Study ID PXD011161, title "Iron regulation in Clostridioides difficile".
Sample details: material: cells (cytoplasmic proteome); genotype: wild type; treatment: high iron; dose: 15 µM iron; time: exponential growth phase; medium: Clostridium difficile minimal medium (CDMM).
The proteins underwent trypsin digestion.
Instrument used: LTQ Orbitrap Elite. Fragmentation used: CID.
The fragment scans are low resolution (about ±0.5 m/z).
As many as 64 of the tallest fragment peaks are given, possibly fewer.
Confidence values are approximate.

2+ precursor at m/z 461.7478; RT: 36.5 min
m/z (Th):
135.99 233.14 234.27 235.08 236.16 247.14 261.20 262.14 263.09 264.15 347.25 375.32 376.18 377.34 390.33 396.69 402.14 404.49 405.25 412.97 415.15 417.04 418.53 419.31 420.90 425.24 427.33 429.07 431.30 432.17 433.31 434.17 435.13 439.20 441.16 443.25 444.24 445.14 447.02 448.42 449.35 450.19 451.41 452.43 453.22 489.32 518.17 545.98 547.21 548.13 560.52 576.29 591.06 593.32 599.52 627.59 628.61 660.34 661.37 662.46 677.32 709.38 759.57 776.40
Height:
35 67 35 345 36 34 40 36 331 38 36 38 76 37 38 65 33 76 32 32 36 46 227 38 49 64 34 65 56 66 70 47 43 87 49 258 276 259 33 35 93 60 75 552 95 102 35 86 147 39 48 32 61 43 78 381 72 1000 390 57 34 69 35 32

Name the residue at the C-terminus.
That is lysine (K).

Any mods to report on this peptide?
No, none to report.

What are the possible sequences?
YVIDGEVK
ID confidence: firm
Competing matches: -

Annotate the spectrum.
375.32  y3
432.17  y4
547.21  y5
660.34  y6
263.09  b2
376.18  b3
677.32  b6
776.40  b7
415.15  y4-NH3
235.08  a2
452.43  parent-H2O++
661.37  y6 isotope